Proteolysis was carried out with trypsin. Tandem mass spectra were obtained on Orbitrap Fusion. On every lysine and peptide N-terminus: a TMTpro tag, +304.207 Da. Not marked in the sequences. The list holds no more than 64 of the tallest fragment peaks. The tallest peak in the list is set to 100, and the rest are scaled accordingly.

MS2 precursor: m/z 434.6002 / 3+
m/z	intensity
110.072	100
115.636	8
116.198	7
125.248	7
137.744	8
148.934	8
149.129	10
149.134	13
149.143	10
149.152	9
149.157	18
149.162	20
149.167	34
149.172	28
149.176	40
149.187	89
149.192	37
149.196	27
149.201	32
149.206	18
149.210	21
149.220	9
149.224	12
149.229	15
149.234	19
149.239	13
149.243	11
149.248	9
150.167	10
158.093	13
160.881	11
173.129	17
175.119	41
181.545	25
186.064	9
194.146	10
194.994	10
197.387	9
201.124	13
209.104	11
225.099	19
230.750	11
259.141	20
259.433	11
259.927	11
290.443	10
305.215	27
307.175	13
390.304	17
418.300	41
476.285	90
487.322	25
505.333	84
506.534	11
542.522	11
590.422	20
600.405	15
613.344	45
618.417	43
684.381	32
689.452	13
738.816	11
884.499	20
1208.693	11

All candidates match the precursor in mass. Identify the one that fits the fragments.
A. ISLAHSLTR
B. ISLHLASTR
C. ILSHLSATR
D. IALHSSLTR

Chosen: A (ISLAHSLTR). Series b and y, matched ions: 10 for A, 6 for B, 5 for C and 4 for D.

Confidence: 99%
Peaks accounted for: 110.072 -> imm(H) | 158.093 -> y1-NH3 | 173.129 -> int SL-CO | 175.119 -> y1 | 201.124 -> int SL | 209.104 -> int AH | 225.099 -> int HS | 259.141 -> y2-NH3 | 305.215 -> tag ion | 307.175 -> y5^2+ | 390.304 -> a1 | 418.300 -> b1 | 476.285 -> y4 | 487.322 -> b2-H2O | 505.333 -> b2 | 590.422 -> a3 | 600.405 -> b3-H2O | 613.344 -> y5 | 618.417 -> b3 | 684.381 -> y6 | 689.452 -> b4 | 884.499 -> y8